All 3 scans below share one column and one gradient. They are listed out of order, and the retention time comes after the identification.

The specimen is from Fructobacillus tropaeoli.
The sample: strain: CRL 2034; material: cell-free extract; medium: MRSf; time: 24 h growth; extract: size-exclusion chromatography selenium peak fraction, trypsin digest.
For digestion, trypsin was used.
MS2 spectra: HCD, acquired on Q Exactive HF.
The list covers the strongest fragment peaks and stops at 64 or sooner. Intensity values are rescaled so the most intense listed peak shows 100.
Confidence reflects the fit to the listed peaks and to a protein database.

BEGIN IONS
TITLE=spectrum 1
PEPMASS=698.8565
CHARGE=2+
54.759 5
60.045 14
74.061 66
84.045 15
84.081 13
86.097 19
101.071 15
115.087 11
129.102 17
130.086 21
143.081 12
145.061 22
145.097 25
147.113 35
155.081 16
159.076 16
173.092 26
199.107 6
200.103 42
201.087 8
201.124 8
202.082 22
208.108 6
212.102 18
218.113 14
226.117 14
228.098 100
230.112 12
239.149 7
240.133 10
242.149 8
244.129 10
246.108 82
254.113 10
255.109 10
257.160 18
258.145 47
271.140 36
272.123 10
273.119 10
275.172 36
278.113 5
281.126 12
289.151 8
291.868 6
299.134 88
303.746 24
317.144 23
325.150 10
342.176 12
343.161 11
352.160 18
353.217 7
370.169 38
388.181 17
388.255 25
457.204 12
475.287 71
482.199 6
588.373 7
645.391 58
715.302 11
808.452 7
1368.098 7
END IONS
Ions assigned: 60.05 a1, 74.06 Imm-T, 84.05 Imm-Q-NH3, 84.08 Imm-K-NH3, 86.10 Imm-L/I, 101.07 Imm-Q, 115.09 internal AA-CO, 129.10 y1-H2O, 130.09 y1-NH3, 143.08 internal AA, 145.06 b2, 145.10 internal TA-CO, 147.11 y1, 155.08 internal TA-H2O, 159.08 internal GT, 173.09 internal TA, 201.12 internal LS, 202.08 internal SN, 212.10 internal GTA-H2O, 218.11 a3, 226.12 internal TAA-H2O, 228.10 b3-H2O, 230.11 internal GTA, 242.15 internal LQ, 244.13 internal TAA, 246.11 b3, 255.11 internal ASN-H2O, 257.16 y2-H2O, 258.15 y2-NH3, 273.12 internal ASN, 275.17 y2, 278.11 internal NY, 289.15 a4, 299.13 b4-H2O, 317.14 b4, 370.17 b5-H2O, 388.18 b5, 388.26 y3, 457.20 b6-H2O, 475.29 y4, 588.37 y5, 645.39 y6, 808.45 y7
Putative peptide: SGTAASNYGLSLQK (prob. 99%)
RT: 38.3 min

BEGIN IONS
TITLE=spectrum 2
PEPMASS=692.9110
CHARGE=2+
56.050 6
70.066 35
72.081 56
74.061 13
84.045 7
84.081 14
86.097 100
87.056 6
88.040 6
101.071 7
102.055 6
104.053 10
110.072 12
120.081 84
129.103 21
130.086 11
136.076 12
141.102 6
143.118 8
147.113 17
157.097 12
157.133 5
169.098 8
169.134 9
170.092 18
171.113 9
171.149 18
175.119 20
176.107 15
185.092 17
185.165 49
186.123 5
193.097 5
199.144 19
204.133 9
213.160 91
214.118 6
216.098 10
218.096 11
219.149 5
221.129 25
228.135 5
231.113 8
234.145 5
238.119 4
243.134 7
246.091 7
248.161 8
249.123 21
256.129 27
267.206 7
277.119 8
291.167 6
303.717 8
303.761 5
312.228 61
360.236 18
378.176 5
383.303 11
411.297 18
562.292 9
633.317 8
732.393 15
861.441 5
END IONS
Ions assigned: 72.08 Imm-V, 84.05 Imm-E-H2O, 84.08 Imm-K-NH3, 86.10 Imm-L/I, 88.04 Imm-D, 102.06 Imm-E, 143.12 internal GI-CO, 171.11 internal GI, 171.15 internal VV-CO, 175.12 y1, 185.17 a2, 186.12 internal GK, 199.14 internal VV, 213.16 b2, 243.13 internal IE, 312.23 b3, 360.24 y3, 383.30 a4, 411.30 b4, 562.29 y5, 732.39 y7, 861.44 y8
Putative peptide: LVVVIEGISDGKR (prob. 99%)
RT: 46.4 min

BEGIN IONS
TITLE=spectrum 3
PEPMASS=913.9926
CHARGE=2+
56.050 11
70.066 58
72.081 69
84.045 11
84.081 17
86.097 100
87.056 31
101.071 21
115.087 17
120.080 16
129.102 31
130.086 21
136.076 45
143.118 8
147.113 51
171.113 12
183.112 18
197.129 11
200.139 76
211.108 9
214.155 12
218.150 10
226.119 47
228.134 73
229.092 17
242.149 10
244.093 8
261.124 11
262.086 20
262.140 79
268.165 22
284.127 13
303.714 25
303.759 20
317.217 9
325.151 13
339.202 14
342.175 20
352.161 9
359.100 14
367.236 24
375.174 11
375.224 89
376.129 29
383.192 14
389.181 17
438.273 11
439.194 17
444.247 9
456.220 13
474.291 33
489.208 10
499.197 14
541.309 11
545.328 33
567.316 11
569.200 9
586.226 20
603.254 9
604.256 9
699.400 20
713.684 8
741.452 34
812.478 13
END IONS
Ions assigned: 70.07 Imm-P, 72.08 Imm-V, 84.05 Imm-E-H2O, 84.08 Imm-K-NH3, 86.10 Imm-L/I, 87.06 a1, 129.10 y1-H2O, 130.09 y1-NH3, 143.12 internal LG-CO, 147.11 y1, 171.11 internal LG, 197.13 internal PV, 200.14 a2, 211.11 b2-NH3, 228.13 b2, 229.09 internal NN, 261.12 internal M(+15.99)L, 262.09 internal NM(+15.99), 262.14 y2, 268.17 internal APV, 325.15 b3-NH3, 339.20 internal APVA, 342.18 b3, 367.24 internal PVAV, 375.22 y3, 376.13 internal NNM(+15.99), 439.19 b4-NH3, 456.22 b4, 474.29 y4, 545.33 y5, 586.23 b5-NH3, 603.25 b5, 741.45 y7
Putative peptide: NLNNM(+15.99)LGLEAPVAVIDK (prob. 99%)
RT: 57.1 min